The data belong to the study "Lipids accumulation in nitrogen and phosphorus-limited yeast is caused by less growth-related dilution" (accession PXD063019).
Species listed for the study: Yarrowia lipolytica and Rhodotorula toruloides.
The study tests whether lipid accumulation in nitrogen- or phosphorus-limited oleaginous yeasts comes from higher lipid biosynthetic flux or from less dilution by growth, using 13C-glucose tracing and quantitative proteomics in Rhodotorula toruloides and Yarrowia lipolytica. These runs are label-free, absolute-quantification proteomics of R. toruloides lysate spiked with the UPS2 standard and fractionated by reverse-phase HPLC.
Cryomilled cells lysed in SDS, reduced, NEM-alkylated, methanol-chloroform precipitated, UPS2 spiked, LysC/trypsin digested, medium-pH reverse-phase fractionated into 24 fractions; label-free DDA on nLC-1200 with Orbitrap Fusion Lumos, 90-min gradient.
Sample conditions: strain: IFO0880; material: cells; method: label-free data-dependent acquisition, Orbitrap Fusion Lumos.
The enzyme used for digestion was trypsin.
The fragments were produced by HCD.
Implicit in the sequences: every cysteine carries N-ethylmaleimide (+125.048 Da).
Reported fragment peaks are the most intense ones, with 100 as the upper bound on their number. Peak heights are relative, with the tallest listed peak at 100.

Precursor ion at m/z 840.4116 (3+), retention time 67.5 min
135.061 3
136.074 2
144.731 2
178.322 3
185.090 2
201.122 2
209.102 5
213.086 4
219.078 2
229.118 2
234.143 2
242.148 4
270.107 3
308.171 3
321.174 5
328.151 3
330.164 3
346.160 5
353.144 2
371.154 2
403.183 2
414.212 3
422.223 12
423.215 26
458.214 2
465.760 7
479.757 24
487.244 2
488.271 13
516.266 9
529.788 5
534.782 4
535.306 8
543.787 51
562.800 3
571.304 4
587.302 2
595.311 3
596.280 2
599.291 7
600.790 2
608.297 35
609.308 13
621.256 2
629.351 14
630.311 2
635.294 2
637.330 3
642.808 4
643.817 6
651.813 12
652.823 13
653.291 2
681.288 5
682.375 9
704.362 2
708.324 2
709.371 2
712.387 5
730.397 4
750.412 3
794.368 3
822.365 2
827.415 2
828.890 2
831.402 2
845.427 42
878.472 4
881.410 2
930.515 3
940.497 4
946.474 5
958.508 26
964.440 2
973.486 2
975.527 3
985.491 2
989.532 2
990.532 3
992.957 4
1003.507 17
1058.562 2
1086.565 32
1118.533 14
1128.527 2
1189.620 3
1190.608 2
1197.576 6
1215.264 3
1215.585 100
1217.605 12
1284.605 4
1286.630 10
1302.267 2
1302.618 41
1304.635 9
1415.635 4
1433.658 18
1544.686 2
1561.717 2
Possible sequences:
1) AHHGIITDLQMSPDGTYFITSSK (95%)
Mods: none | Formula: C111H171N29O36S | Calculated monoisotopic mass: 2518.2162 Da | Precursor mass error: -1.3 ppm | Backbone bonds with an ion: 18 of 22 | Observed mass: 2518.213 Da | Stretches of unproven order: A1-H2, G15-Y17, S22-K23
Peak assignments: 136.074 (Imm-Y), 185.090 (SP internal), 201.122 (DL-CO internal), 209.102 (b2), 213.086 (PD internal), 219.078 (MS internal), 229.118 (DL internal), 234.143 (y2), 242.148 (LQ internal), 270.107 (PDG internal), 308.171 (HGI internal), 321.174 (y3), 328.151 (b3-H2O), 330.164 (ITD internal), 346.160 (b3), 371.154 (PDGT internal), 403.183 (b4), 414.212 (b8-H2O²⁺), 422.223 (y4), 423.215 (b8²⁺), 479.757 (b9²⁺), 488.271 (a5), 516.266 (b5), 534.782 (b10-H2O²⁺), 535.306 (y5), 543.787 (b10²⁺), 599.291 (y11-H2O²⁺), 600.790 (b11-NH3²⁺), 608.297 (y11²⁺), 609.308 (b11²⁺), 629.351 (b6), 642.808 (y12-H2O²⁺), 643.817 (b12-H2O²⁺), 651.813 (y12²⁺), 652.823 (b12²⁺), 681.288 (PDGTYF internal), 682.375 (y6), 708.324 (y13-H2O²⁺), 712.387 (b7-H2O), 730.397 (b7), 827.415 (b8-H2O), 828.890 (b16-H2O²⁺), 845.427 (b8), 930.515 (a9), 940.497 (b9-H2O), 958.508 (b9), 985.491 (y9-H2O), 992.957 (b18²⁺), 1003.507 (y9), 1086.565 (b10), 1118.533 (y10), 1197.576 (y11-H2O), 1215.585 (y11), 1217.605 (b11), 1284.605 (y12-H2O), 1286.630 (b12-H2O), 1302.618 (y12), 1304.635 (b12), 1415.635 (y13-H2O), 1433.658 (y13), 1544.686 (y14-NH3), 1561.717 (y14)